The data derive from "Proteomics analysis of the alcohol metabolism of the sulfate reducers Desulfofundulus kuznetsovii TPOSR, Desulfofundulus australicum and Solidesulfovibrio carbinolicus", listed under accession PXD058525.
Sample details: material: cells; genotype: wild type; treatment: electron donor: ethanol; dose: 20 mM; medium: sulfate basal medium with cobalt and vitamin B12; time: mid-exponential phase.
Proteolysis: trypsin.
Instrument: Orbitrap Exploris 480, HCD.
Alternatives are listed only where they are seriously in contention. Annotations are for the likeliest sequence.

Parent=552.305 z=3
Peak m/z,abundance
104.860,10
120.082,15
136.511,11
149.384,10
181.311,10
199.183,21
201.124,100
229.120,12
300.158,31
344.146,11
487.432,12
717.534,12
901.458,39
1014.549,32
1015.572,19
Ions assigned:
120.08 immonium F
201.12 a2
229.12 b2
300.16 internal LDA
344.15 b3
901.46 y8
1014.55 y9
Possible peptides:
* DLDALIIAVNHDAFK | fairly high
Modified residues: none; Formula: C75H119N19O23; Calculated monoisotopic mass: 1653.8726 Da; Intensity explained: 70%; Cleavages seen: 4 of 14; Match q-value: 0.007; Precursor neutral mass: 1653.893 Da